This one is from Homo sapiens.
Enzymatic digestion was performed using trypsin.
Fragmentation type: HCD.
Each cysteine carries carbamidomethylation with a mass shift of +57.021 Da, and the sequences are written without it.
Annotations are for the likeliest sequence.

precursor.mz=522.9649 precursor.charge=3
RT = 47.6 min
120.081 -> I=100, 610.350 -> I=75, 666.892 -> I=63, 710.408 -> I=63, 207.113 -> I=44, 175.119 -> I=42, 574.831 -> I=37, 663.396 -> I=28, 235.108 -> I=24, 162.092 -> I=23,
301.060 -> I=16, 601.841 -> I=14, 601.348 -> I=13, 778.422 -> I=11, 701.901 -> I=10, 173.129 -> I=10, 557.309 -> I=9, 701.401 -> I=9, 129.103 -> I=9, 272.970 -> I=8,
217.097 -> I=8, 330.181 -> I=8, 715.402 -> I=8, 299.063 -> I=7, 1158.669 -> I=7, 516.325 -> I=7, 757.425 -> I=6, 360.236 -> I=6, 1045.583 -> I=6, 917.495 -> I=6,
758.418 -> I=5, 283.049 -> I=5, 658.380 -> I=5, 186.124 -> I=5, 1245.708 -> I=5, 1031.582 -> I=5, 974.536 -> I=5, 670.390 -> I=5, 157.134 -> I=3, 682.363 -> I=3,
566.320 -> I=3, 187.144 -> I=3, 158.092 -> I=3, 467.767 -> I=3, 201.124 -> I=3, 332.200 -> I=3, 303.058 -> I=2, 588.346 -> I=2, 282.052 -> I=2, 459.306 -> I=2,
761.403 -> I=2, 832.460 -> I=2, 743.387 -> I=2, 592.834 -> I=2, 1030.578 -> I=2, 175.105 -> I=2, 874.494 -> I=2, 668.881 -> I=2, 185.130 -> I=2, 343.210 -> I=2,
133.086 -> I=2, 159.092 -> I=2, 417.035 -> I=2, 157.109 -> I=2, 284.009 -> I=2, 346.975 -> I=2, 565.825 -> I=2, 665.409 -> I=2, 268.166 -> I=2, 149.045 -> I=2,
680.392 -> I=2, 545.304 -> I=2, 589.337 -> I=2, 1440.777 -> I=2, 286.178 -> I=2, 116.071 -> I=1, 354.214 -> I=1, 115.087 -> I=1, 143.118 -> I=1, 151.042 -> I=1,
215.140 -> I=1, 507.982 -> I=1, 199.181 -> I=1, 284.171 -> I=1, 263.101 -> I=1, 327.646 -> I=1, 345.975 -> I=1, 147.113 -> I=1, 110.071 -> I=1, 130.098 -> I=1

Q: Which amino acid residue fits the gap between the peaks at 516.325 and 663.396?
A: The two peaks differ by 147.071; this matches phenylalanine (F), residue mass 147.068.

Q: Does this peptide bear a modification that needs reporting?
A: No, nothing to report.

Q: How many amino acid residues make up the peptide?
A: Number of residues: 14.

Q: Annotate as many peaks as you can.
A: 120.081 (imm. F); 157.109 (y1-H2O); 157.134 (internal IA-CO); 158.092 (y1-NH3); 173.129 (internal SI-CO); 175.119 (y1); 185.130 (internal IA); 186.124 (internal GK); 187.144 (internal TL-CO); 201.124 (internal SI); 207.113 (a2); 215.140 (internal TL); 217.097 (b2-H2O); 235.108 (b2); 263.101 (internal DF); 268.166 (internal IAT-H2O); 286.178 (internal IAT); 330.181 (b3-H2O); 332.200 (y6 2+); 343.210 (y3-NH3); 360.236 (y3); 459.306 (y4); 467.767 (y8 2+); 516.325 (y5); 565.825 (y10-H2O 2+); 566.320 (y10-NH3 2+); 574.831 (y10 2+); 601.348 (y11-H2O 2+); 601.841 (y11-NH3 2+); 610.350 (y11 2+); 658.380 (y12-NH3 2+); 663.396 (y6); 666.892 (y12 2+); 701.401 (y13-H2O 2+); 701.901 (y13-NH3 2+); 710.408 (y13 2+); 778.422 (y7); 917.495 (y8-NH3); 1030.578 (y9-NH3)

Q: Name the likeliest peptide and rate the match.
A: FSIATLRDFGVGKR
P(correct): 99%
Alternative assignments: none

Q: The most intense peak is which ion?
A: Peak at m/z 120.081, assigned imm. F: the immonium ion of phenylalanine.

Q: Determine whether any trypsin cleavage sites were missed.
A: The number of missed sites is 2: after R7 and K13.

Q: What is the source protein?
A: Cytochrome P450 2A6 (CYP2A6, P11509), residues 130 to 143.